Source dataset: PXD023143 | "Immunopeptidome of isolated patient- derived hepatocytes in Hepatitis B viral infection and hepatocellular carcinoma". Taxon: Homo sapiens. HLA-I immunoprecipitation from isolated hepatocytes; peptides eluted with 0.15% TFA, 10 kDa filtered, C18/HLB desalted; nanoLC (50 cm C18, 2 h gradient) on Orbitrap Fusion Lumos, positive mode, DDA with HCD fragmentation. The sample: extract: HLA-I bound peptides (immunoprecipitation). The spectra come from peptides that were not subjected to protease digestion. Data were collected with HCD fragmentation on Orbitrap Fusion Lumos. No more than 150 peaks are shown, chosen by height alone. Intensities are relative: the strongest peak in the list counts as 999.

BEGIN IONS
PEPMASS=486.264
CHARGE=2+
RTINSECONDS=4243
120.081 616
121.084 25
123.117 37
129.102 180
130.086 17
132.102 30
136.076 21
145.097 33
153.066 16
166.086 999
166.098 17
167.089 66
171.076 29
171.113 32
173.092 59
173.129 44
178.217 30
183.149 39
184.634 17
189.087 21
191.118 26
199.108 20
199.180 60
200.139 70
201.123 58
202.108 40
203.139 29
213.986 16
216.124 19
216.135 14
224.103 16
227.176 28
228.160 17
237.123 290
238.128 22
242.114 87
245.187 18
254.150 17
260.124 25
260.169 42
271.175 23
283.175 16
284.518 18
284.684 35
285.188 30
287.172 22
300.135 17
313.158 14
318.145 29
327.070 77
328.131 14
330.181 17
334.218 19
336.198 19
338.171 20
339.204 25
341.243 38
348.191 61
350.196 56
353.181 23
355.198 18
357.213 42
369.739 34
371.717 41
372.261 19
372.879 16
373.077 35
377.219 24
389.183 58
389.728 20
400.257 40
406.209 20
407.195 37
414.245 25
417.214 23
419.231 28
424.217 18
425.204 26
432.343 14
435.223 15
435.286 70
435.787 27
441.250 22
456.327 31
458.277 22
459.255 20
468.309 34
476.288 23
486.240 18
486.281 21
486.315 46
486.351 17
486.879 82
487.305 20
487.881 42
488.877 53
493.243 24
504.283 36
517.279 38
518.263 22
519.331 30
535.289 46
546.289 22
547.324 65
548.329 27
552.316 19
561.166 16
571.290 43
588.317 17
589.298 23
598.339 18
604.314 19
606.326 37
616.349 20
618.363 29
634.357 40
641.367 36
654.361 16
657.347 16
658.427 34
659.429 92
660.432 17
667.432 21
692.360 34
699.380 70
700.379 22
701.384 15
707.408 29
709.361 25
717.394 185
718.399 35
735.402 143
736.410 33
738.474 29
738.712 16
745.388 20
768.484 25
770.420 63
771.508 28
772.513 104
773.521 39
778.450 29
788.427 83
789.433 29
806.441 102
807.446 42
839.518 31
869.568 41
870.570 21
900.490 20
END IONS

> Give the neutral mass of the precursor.
In daltons, 970.513, from (m/z − 1.00728) × 2.

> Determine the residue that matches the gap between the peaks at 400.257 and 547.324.
They sit 147.067 apart, and that matches phenylalanine (F) (residue mass 147.068).

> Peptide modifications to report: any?
Modifications to report: none.

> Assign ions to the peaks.
mz,ion
166.086,y1
237.123,y2
338.171,y3
425.204,y4
900.490,y8
200.139,b2
287.172,b3
400.257,b4
547.324,b5
634.357,b6
735.402,b7
806.441,b8
407.195,y4-18
616.349,b6-18
717.394,b7-18
788.427,b8-18
372.261,a4
519.331,a5
707.408,a7
778.450,a8
145.097,TA-28 internal
171.076,ST-18 internal
173.092,TA internal
173.129,SL-28 internal
189.087,ST internal
201.123,SL internal
216.135,KS internal
242.114,STA-18 internal
260.124,STA internal
330.181,SLF-18 internal
348.191,SLF internal
435.223,SLFS internal
476.288,KSLF internal
120.081,imm. F
121.084,imm. F iso1
167.089,y1 iso1
238.128,y2 iso1
548.329,b5 iso1
718.399,b7-18 iso1
736.410,b7 iso1
789.433,b8-18 iso1
807.446,b8 iso1

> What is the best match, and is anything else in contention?
* AKSLFSTAF	99%

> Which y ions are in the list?
y1, y2, y3, y4 and y8.

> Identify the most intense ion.
m/z 166.086 is assigned as y1, that is, the last residue (F), charge 1+.